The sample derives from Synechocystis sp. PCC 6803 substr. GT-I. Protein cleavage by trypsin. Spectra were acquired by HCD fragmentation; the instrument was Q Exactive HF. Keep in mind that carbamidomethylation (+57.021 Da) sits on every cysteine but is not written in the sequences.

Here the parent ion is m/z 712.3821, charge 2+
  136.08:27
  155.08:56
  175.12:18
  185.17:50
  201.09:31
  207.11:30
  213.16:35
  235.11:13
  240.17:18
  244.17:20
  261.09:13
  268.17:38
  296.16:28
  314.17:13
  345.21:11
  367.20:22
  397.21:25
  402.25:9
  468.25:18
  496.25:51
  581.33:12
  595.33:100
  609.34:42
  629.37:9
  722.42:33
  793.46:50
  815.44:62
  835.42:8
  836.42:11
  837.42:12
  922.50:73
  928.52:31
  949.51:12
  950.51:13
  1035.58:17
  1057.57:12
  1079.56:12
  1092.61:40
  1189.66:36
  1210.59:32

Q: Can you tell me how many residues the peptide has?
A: Its length is 13 residues.

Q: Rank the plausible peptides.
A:
1. YAPGIEALLGTYR | 99%

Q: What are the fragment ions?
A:
m/z 595.33: y11^2
m/z 922.50: y8
m/z 815.44: b8
m/z 155.08: PG internal
m/z 496.25: y4
m/z 793.46: y7
m/z 609.34: y5
m/z 1092.61: y10
m/z 268.17: PGI internal
m/z 1189.66: y11
m/z 722.42: y6
m/z 928.52: b9
m/z 201.09: EA internal
m/z 207.11: a2
m/z 296.16: IEA-H2O internal
m/z 136.08: imm Y
m/z 397.21: PGIE internal
m/z 175.12: y1
m/z 468.25: PGIEA internal
m/z 1035.58: y9
m/z 314.17: IEA internal
m/z 235.11: b2
m/z 581.33: PGIEAL internal